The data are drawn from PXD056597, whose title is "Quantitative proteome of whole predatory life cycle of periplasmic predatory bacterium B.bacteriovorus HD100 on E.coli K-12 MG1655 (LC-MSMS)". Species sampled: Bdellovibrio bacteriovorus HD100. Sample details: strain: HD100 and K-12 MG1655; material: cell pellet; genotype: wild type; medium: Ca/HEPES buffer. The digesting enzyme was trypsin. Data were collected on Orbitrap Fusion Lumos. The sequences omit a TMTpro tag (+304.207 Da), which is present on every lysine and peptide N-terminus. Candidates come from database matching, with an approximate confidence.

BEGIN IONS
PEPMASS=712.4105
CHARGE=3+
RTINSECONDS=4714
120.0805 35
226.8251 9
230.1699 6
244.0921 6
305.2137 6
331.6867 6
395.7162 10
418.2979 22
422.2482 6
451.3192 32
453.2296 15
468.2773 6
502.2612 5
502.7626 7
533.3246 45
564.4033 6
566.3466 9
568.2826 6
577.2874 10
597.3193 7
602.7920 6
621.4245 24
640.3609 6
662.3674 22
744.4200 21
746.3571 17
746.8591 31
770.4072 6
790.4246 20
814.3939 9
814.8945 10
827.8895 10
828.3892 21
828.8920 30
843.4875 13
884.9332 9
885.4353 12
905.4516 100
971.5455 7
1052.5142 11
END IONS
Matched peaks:
whole tag	305.2137
b1	418.2979
y1	451.3192
b2	533.3246
y2	564.4033
y3	621.4245
b4	744.4200
b5	843.4875
b6	971.5455
Interpretation: LDPNVQLDDSIGIK (firm, 99%)
Mods: only the fixed ones; Precursor error: -1.6 ppm; Share of listed intensity explained: 28%; Backbone bonds with an ion: 8 of 13; Protein match: Transcription termination/antitermination protein NusA (nusA, Q6MMS7); Protein positions: 89-102; Order not fixed by the main ion series: P3-N4, L7-I11